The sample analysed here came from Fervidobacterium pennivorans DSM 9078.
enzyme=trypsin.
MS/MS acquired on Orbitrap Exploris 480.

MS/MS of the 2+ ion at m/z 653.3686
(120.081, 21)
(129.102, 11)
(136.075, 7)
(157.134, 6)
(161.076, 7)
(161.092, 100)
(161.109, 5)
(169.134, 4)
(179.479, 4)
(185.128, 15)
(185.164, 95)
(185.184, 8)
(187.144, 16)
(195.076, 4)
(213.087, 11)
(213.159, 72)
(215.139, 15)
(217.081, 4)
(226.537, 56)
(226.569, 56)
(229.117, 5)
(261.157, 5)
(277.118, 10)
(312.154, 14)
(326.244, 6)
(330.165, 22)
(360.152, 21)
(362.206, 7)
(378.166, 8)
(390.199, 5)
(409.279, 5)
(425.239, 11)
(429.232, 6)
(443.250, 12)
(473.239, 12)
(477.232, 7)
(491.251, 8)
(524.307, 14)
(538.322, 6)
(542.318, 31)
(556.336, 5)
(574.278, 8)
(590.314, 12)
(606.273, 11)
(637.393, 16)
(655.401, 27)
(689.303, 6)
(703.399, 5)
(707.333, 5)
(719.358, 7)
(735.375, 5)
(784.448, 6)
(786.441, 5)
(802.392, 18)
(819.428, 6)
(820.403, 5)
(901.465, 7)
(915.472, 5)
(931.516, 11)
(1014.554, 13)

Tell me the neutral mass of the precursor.
1304.723 Da, found by subtracting 1.00728 from the m/z and multiplying the difference by 2.

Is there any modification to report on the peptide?
No modification to report.

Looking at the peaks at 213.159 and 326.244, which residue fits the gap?
The difference is 113.085, which corresponds to leucine or isoleucine (L/I), residue mass 113.084.

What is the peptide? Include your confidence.
#1 LVIDTLFETIAA [99%]

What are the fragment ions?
{"120.081": "F immonium", "157.134": "internal IA-CO", "161.092": "y2", "185.128": "internal IA", "185.164": "a2", "187.144": "internal TL-CO", "213.159": "b2", "215.139": "internal TL", "217.081": "internal DT", "229.117": "internal ID", "261.157": "internal LF", "277.118": "internal FE", "312.154": "internal IDT-H2O", "326.244": "b3", "330.165": "internal IDT", "362.206": "internal TLF", "378.166": "internal FET", "390.199": "internal LFE", "429.232": "internal VIDT", "443.250": "internal IDTL", "477.232": "internal DTLF", "491.251": "internal TLFE", "524.307": "b5-H2O", "542.318": "b5", "637.393": "b6-H2O", "655.401": "b6", "931.516": "b8", "1014.554": "b9-H2O"}

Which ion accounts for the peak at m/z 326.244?
The identity of the m/z 326.244 peak is b3: the first 3 residues (LVI), charge 1+.

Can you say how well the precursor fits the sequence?
Theoretical m/z = 653.3687, thus error = -0.1 ppm.

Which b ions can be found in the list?
b2, b3, b5, b6 and b8.